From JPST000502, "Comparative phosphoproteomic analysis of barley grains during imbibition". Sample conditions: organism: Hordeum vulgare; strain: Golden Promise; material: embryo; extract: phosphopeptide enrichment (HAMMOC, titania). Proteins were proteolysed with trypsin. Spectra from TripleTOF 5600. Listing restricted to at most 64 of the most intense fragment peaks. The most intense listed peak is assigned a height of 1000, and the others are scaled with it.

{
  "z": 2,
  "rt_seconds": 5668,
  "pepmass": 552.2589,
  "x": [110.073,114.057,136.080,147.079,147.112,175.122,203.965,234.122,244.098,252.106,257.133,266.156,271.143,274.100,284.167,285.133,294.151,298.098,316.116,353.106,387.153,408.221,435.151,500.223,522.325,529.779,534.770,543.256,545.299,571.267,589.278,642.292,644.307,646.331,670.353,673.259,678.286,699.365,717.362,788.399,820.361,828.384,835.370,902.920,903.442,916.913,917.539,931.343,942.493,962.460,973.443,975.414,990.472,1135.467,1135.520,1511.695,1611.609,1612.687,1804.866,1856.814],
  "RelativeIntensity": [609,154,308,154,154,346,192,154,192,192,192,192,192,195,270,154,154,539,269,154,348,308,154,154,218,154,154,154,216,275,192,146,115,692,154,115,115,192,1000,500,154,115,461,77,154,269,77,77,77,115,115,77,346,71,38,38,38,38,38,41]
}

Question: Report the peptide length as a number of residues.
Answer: The peptide has 10 residues.

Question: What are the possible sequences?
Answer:
- [Acetyl]-ASDAASQFHK - 0.99

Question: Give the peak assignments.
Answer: y1 at 147.112; y2 at 284.167; y5 at 646.331; y6 at 717.362; y7 at 788.399; y8 at 903.442; y9 at 990.472; b1 at 114.057; b3 at 316.116; b4 at 387.153; b8 at 820.361; y6-H2O at 699.365; y9-NH3 at 973.443; b3-H2O at 298.098; parent-H2O^2+ at 543.256; H immonium at 110.073

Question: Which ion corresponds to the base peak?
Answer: At m/z 717.362: y6, corresponding to the last 6 residues (ASQFHK), charge 1+.

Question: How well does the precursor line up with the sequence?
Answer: Computed m/z 552.2594, giving -1.0 ppm error.